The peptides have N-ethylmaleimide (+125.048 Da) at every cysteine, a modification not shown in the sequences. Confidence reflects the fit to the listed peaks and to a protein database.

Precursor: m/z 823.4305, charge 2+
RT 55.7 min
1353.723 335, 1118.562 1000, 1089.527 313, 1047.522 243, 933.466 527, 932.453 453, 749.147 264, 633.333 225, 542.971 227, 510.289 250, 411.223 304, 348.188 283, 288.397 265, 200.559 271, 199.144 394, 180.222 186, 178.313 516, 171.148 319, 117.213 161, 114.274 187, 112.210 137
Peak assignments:
348.188 → y3
633.333 → y5
933.466 → y8
1047.522 → y9
1118.562 → y10
199.144 → b2
411.223 → b4-H2O
510.289 → b5-H2O
171.148 → a2
Peptide: VVETVANTQAWVSNK (probable, 90%)
Formula: C72H116N20O24; Calculated monoisotopic mass: 1644.8471 Da; Precursor mass error: -0.4 ppm; Share of listed intensity explained: 52%; Cleavages seen: 6 of 14; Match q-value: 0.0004; Measured neutral mass: 1644.846 Da

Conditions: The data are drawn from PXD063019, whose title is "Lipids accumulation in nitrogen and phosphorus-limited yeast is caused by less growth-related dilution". The study's record names Yarrowia lipolytica and Rhodotorula toruloides. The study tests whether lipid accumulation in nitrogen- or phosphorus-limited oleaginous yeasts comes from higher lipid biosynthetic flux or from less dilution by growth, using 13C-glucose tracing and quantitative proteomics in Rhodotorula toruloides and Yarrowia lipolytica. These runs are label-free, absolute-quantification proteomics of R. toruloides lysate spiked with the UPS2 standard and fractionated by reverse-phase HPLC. Sample conditions: strain: IFO0880; material: cells; method: label-free data-dependent acquisition, Orbitrap Fusion Lumos. Cleavage enzyme: trypsin. Ions fragmented via HCD.